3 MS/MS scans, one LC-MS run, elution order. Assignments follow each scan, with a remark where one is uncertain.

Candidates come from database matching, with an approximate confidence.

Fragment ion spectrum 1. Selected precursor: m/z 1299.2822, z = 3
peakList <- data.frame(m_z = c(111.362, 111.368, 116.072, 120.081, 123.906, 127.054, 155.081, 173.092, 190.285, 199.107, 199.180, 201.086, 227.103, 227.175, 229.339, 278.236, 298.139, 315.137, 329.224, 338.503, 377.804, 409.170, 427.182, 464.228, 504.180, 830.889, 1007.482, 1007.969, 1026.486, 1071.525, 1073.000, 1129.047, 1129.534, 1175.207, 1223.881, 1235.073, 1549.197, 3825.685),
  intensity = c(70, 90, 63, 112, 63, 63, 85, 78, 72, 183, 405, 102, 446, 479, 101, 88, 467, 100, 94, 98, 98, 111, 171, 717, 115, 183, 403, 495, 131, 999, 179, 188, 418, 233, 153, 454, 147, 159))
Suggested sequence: LLFPEAEAEAENLPDDKPQQPTRPQEQSTGDTMGR - about even
Fragment ions: 120.081 (imm. F), 173.092 (internal EA-CO), 199.107 (internal PT), 199.180 (a2), 201.086 (internal EA), 227.103 (internal PE), 227.175 (b2), 298.139 (internal PEA), 427.182 (internal PEAE), 464.228 (y4), 830.889 (y15++), 1007.482 (y18++), 1071.525 (b10), 1235.073 (y22++)

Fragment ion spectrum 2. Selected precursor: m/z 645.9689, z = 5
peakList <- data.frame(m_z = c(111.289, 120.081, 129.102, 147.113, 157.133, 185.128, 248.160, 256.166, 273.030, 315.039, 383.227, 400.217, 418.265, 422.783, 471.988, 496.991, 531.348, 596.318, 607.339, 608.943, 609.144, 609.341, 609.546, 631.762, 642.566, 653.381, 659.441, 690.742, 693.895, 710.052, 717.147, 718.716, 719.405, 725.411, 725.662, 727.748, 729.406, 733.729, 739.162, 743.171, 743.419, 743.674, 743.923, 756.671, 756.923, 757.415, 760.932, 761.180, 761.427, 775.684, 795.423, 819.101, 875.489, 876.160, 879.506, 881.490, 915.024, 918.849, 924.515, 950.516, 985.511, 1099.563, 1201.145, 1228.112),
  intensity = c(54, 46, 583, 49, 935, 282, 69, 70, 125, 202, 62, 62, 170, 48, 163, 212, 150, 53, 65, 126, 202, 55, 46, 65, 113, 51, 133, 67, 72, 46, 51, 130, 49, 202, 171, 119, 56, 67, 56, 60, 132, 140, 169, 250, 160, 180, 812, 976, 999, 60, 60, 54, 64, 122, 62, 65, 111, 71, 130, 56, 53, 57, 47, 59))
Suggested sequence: AIAAKEQWKELKATYREHVEAIKIGLTK picked at isotope +1 - highly likely
Modifications: none
Molecular formula: C147H242N40O41
Backbone bonds with an ion: 11 of 27
Protein match: Outer kinetochore KNL1 complex subunit ZWINT (ZWINT, O95229)
Taxon: Homo sapiens
Fragment ions: 129.102 (y1-H2O), 147.113 (y1), 157.133 (a2), 185.128 (b2), 248.160 (y2), 256.166 (b3), 400.217 (internal AAKE), 418.265 (y4), 531.348 (y5), 608.943 (y26^5), 609.144 (y26^5 13C), 609.341 (y26^5 13C2), 609.546 (y26^5 13C3), 659.441 (y6), 690.742 (y18+++), 718.716 (b18+++), 725.411 (b13-H2O++), 879.506 (y15++), 915.024 (y16++)

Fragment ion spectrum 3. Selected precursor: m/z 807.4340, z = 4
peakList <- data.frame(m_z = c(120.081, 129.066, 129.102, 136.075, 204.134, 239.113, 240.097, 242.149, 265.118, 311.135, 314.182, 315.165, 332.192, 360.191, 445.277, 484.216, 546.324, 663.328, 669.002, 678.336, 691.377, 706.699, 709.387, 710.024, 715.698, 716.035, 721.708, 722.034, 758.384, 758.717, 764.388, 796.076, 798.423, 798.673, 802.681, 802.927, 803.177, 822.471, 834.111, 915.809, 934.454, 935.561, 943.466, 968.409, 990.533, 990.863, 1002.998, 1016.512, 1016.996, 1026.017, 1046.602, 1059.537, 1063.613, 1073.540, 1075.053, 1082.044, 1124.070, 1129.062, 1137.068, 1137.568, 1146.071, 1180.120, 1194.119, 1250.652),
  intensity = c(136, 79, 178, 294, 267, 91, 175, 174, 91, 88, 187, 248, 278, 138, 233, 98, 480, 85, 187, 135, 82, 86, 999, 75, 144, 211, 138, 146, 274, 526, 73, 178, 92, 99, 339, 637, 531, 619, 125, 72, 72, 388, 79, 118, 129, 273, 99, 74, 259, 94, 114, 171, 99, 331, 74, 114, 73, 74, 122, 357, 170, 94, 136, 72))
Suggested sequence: QQAEQERDKLQRYQTFLQLLYTLQGK picked at isotope +1 - highly likely
Modifications: none
Molecular formula: C143H229N41O44
Backbone bonds with an ion: 9 of 25
Protein match: Outer kinetochore KNL1 complex subunit ZWINT (ZWINT, O95229)
Taxon: Homo sapiens
Fragment ions: 120.081 (imm. F), 129.102 (y1-H2O), 136.075 (imm. Y), 204.134 (y2), 239.113 (b2-H2O), 240.097 (b2-NH3), 242.149 (internal LQ), 265.118 (internal YT), 311.135 (b3-NH3), 314.182 (y3-H2O), 315.165 (y3-NH3), 332.192 (y3), 445.277 (y4), 484.216 (b8-H2O++), 546.324 (y5), 691.377 (y6-H2O), 709.387 (y6), 721.708 (b17+++), 764.388 (b18+++), 802.681 (parent-H2O++++), 802.927 (parent-NH3++++), 803.177 (parent-NH3++++ 13C), 822.471 (y7), 935.561 (y8), 943.466 (b15-NH3++), 968.409 (b8-NH3), 990.533 (y24+++), 990.863 (y24+++ 13C), 1016.996 (b16-NH3++), 1063.613 (y9), 1073.540 (b17-NH3++), 1082.044 (b17++), 1137.068 (b18-H2O++), 1137.568 (b18-NH3++), 1146.071 (b18++), 1250.652 (b20-NH3++)

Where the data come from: Taxon: Homo sapiens. The peptides come from proteins digested with trypsin. Fragmentation method: HCD.